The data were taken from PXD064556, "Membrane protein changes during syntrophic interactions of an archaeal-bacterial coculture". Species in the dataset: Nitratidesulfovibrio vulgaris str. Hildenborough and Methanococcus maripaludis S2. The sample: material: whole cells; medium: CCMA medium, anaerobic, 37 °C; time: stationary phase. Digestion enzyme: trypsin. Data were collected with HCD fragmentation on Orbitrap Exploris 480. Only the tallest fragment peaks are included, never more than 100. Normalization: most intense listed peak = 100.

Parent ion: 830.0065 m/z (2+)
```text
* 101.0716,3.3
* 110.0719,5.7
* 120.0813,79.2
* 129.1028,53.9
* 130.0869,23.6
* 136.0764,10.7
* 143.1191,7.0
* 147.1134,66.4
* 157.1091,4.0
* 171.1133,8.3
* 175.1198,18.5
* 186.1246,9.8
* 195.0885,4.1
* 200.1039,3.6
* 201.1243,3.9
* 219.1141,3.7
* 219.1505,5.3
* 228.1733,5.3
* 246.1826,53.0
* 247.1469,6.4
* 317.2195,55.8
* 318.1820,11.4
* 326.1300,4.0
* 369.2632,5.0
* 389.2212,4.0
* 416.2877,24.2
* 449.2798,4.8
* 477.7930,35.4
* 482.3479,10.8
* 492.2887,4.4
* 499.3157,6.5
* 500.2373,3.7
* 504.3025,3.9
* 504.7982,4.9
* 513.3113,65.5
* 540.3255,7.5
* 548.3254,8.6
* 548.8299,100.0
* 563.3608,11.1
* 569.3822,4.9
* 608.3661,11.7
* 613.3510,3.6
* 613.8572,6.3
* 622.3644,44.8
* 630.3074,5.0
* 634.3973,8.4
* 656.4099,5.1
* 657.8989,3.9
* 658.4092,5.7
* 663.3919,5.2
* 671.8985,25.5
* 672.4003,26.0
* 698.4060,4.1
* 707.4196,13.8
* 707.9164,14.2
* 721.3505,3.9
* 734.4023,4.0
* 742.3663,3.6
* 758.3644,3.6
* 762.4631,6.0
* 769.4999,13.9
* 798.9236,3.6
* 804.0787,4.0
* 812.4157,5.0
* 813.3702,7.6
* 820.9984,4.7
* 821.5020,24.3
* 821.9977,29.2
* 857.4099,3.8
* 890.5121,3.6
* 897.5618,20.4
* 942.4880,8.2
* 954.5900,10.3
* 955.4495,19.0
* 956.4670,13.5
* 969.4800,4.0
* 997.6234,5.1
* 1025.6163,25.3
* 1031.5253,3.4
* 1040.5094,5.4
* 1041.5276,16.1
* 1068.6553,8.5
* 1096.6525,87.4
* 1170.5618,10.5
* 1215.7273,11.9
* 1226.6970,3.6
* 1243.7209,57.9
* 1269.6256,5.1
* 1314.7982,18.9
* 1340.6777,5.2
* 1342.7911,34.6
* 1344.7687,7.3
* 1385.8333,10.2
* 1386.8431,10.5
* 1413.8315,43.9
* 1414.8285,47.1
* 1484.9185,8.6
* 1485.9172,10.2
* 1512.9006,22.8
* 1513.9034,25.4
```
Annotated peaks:
  548.8299 b11^2+
  1096.6525 b11
  120.0813 imm F
  147.1134 y1
  513.3113 b10^2+
  1243.7209 b12
  317.2195 y3
  129.1028 y1-18
  246.1826 y2
  1414.8285 b14 isotope
  622.3644 b12^2+
  1413.8315 b14
  477.7930 b9^2+
  1342.7911 b13
  821.9977 prec-17^2+ isotope
  672.4003 b13^2+ isotope
  671.8985 b13^2+
  1513.9034 b15 isotope
  1025.6163 b10
  821.5020 prec-17^2+
  416.2877 y4
  130.0869 y1-17
  1512.9006 b15
  897.5618 b8
  1314.7982 a13
  707.9164 b14^2+ isotope
  769.4999 b7
  707.4196 b14^2+
  1215.7273 a12
  318.1820 int. AFV
  563.3608 y5
  482.3479 b4
  1386.8431 y14-18 isotope
  1385.8333 y14-18
  1068.6553 a11
  634.3973 y6
  171.1133 int. VA
  143.1191 int. VA-28
  247.1469 int. FV
  613.8572 b12-17^2+
  762.4631 y8
  219.1505 int. FV-28
  228.1733 y2-18
  663.3919 b13-17^2+
  656.4099 b6
  997.6234 a10
  369.2632 b3
  504.7982 b10-17^2+
  569.3822 b5
  449.2798 b8^2+
  820.9984 prec-18^2+
  698.4060 b14-18^2+
  389.2212 int. AAFV
  504.3025 b10-18^2+
  201.1243 int. LS
  219.1141 int. AF
  200.1039 int. GAA
  1226.6970 b12-17
  890.5121 y9
  101.0716 imm Q
Likeliest peptide: RVLLSSLQGAAFVAVK
Assignment confidence: 0.99
Alternatives: nothing close
Elemental formula: C76H131N21O20
Theoretical neutral mass: 1657.9879 Da
Matched intensity: 82%
Bond coverage: 13 of 15
Protein's organism: Nitratidesulfovibrio vulgaris